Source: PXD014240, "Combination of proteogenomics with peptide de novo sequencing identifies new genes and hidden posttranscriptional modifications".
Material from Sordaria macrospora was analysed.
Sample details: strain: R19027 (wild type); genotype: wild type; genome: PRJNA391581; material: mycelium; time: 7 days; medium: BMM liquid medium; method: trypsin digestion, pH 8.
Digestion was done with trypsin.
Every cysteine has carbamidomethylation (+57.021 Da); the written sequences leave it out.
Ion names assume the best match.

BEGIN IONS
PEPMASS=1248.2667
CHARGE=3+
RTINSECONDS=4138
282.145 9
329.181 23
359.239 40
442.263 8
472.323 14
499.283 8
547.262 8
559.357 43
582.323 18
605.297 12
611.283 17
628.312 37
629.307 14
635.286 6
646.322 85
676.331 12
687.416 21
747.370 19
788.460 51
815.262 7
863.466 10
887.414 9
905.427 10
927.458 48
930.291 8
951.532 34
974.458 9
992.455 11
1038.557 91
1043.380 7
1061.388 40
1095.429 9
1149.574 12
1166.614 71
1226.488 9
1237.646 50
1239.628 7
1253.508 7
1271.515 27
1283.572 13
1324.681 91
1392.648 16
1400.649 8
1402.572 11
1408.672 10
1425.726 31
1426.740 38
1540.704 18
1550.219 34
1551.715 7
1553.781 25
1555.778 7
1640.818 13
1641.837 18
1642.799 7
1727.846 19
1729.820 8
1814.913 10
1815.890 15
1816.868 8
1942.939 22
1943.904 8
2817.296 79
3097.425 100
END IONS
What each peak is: 359.239 = y3 +LAR, 472.323 = y4 +L, 559.357 = y5 +S, 687.416 = y6 +Q, 788.460 = y7 +T, 951.532 = y8 +Y, 1038.557 = y9 +S, 1166.614 = y10 +Q, 1237.646 = y11 +A, 1324.681 = y12 +S, 1425.726 = y13 +T, 1553.781 = y14 +Q, 1640.818 = y15 +S, 1727.846 = y16 +S, 1942.939 = y19 +GAS, 1408.672 = y28++, 3097.425 = y31 +PPS, 329.181 = b3 +TQV, 442.263 = b4 +L, 499.283 = b5 +G, 646.322 = b6 +M[Oxidation], 927.458 = b9 +PPS, 1149.574 = y10-NH3, 1540.704 = y31-NH3++, 582.323 = b6-CH4SO, 628.312 = b6-H2O, 282.145 = internal PPS, 1426.740 = y13 13C
Suggested sequence: TQVLGM[Oxidation]PPSPPEAASASYGASSSQTSAQSYTQSLLAR (0.99)
PTMs: oxidation on M6
Chemical formula: C158H252N44O59S
Bonds covered: 20 of 36
Protein: Protein YOP1 (SMACR_00728, A0A8S9A0F6)
Residues: 130-166
Species: Sordaria macrospora
Neutral mass: 3741.778 Da